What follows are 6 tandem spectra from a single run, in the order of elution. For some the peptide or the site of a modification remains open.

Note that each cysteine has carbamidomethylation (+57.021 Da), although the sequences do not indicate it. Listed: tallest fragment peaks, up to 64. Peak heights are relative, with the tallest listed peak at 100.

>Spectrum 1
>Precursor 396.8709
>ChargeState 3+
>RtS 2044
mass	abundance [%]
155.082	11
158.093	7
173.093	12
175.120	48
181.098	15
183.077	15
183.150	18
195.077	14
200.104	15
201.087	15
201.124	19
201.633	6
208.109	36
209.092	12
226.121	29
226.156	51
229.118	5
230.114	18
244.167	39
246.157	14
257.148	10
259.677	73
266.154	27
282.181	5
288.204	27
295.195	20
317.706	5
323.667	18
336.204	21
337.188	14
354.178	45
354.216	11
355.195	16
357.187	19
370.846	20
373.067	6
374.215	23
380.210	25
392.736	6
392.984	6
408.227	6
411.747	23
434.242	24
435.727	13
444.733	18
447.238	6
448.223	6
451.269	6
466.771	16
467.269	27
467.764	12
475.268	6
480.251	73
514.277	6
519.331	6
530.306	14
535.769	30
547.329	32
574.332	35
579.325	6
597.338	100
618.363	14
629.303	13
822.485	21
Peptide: unknown

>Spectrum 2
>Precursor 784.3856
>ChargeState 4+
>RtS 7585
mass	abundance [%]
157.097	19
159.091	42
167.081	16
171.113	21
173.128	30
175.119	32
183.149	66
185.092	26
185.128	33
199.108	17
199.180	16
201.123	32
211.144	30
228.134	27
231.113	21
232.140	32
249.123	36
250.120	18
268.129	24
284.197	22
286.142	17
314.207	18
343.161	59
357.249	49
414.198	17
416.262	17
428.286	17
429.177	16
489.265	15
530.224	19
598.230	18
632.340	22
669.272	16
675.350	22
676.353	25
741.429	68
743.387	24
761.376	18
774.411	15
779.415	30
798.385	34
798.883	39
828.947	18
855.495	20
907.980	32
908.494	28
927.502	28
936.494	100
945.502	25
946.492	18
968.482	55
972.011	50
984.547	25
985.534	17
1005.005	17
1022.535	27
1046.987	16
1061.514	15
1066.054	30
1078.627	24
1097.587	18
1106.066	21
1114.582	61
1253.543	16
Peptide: no peptide assigned

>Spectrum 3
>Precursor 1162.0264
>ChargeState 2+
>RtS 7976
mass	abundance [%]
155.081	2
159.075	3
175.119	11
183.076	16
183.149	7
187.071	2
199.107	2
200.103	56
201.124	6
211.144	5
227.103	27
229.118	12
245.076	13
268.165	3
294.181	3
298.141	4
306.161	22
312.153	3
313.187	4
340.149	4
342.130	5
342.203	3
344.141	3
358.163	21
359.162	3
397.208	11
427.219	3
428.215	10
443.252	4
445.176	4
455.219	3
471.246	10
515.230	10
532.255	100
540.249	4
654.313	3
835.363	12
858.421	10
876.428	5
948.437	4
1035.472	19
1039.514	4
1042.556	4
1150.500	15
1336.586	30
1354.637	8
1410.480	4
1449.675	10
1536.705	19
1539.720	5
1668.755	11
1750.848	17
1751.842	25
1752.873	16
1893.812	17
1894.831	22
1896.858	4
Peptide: unknown

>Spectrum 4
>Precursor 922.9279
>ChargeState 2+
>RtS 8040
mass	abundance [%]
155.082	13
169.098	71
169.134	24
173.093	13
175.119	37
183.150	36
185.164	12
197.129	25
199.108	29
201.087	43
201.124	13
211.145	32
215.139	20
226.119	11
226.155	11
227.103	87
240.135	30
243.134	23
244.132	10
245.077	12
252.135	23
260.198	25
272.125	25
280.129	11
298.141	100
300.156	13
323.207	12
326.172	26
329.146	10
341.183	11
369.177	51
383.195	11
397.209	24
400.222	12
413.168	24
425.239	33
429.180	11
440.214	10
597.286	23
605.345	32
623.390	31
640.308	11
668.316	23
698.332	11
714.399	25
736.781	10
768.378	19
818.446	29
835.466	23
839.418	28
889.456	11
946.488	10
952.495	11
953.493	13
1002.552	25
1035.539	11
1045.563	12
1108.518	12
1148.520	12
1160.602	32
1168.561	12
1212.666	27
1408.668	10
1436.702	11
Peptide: no reliable match

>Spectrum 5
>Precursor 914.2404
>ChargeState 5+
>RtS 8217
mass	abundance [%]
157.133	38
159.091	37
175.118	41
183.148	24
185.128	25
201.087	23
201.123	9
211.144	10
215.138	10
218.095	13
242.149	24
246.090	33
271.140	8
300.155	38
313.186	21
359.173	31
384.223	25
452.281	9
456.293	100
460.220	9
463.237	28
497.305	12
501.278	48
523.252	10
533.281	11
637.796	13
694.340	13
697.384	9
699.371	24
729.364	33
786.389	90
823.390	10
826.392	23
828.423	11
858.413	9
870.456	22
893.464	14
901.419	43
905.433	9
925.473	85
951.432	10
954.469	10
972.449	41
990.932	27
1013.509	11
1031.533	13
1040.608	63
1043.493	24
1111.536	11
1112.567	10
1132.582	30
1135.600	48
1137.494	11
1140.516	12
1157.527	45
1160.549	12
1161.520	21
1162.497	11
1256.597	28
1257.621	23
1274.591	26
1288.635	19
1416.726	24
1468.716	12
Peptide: unassigned

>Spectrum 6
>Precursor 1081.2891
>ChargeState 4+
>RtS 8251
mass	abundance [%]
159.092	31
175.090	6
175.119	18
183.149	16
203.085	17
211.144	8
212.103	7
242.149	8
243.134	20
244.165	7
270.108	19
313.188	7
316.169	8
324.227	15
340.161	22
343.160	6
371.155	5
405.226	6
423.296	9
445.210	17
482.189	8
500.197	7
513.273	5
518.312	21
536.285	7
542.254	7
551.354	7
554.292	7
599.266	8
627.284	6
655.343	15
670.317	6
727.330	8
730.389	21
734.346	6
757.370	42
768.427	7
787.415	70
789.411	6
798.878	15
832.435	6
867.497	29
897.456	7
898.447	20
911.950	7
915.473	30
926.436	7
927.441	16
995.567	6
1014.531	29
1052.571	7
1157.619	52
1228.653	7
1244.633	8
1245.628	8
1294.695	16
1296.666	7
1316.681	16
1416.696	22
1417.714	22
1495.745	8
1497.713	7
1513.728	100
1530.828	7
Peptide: unknown
Several fragments fit a peptide of similar m/z: AMLEPILVQGIEPGGQLTTTTEVENWPGDTEVQGPDLMVR, 4+, precursor 1081.04. Ions: y1 175.12, b2 203.09, b3 316.17, y3 405.23, b4 445.21, y4 518.31, y6 730.39, b7 768.43, y7 787.42, b8 867.50, y8 915.47, y11 1244.63, y14 1513.73

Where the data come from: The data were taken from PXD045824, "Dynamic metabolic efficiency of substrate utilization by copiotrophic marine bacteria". The study's record names Alteromonas macleodii and Ruegeria pomeroyi DSS-3. Sample conditions: strain: DSS-3; material: cells; medium: acetate. Proteins were cut into peptides with trypsin. The measurements were made on Orbitrap Fusion.